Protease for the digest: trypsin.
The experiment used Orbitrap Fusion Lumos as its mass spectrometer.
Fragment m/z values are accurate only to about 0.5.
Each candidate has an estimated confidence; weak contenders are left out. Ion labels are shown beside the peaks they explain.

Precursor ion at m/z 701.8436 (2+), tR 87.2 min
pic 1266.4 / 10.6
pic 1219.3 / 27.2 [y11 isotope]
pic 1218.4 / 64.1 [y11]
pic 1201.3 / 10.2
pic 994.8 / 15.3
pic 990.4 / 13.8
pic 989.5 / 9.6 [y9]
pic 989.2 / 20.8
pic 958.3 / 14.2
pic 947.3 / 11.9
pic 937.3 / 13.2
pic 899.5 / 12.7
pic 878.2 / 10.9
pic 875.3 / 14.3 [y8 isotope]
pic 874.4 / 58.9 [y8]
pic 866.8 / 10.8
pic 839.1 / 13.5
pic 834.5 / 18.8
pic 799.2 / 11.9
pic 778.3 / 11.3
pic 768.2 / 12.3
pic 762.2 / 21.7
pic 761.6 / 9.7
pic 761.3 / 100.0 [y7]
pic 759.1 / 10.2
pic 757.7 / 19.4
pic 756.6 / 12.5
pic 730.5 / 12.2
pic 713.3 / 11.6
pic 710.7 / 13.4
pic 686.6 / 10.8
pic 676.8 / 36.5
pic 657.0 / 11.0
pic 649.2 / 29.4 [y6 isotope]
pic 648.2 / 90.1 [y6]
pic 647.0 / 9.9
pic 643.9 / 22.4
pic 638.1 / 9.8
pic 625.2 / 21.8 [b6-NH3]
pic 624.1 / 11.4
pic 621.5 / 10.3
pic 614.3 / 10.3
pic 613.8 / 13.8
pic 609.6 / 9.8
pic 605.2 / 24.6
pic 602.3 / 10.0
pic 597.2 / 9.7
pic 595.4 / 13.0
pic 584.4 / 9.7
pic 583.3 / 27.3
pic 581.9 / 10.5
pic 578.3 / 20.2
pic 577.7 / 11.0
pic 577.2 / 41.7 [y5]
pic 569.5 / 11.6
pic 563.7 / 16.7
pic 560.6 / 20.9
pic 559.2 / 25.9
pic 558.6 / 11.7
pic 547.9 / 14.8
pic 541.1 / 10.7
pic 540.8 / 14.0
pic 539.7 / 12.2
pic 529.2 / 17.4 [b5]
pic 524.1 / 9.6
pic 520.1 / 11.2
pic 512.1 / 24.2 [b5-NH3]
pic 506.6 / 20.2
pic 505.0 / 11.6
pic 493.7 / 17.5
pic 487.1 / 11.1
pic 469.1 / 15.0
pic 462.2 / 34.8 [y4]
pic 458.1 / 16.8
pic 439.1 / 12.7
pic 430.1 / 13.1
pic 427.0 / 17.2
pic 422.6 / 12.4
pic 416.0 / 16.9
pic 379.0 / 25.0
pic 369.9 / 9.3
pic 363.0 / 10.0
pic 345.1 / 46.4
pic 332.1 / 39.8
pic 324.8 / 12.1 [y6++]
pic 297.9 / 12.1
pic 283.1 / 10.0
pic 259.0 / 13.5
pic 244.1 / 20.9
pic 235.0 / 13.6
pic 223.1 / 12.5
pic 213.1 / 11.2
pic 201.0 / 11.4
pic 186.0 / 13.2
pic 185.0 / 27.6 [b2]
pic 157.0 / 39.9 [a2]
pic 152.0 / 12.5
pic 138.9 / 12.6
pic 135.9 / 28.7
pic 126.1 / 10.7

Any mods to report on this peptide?
None to report.

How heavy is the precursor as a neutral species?
1401.673 Da, where the mass equals 2 times (m/z − 1.00728).

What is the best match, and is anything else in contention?
AIDNDLLADTADR
Estimated confidence: almost certain, 99%
Competing matches: none

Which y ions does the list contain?
y4, y5, y6, y7, y8, y9 and y11.